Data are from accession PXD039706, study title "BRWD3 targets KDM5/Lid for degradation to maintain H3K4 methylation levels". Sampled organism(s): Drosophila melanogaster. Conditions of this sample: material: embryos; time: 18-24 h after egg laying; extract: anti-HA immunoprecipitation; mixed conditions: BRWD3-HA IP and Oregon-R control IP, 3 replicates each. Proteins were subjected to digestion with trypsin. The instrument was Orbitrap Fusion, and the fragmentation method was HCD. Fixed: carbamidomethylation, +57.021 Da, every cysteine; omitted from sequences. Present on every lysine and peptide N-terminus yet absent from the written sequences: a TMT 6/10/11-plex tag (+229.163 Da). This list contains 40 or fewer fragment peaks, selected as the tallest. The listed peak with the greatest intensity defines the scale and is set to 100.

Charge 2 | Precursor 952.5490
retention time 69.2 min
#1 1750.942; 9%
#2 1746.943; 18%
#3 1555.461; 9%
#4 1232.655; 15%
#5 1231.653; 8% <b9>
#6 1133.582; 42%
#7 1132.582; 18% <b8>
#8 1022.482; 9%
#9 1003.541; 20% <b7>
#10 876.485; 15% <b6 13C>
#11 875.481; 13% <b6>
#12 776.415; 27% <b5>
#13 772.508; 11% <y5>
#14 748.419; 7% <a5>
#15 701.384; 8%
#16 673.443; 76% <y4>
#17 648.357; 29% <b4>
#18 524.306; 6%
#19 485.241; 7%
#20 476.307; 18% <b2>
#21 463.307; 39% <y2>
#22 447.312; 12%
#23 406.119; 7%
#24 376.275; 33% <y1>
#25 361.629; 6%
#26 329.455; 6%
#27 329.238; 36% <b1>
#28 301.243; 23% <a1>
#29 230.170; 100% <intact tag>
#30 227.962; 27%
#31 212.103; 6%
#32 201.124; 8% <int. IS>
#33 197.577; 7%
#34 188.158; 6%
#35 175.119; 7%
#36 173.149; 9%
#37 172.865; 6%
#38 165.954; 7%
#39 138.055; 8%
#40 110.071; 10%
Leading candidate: VFGDQVQEVPISK (near certain, 99%)
Modifications: only the fixed ones
Chemical formula: C81[13C]8H144N18[15N]2O25
Precursor error: +0.7 ppm
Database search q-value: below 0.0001
Observed mass: 1903.083 Da
Order taken from the database: G3-D4, P10-I11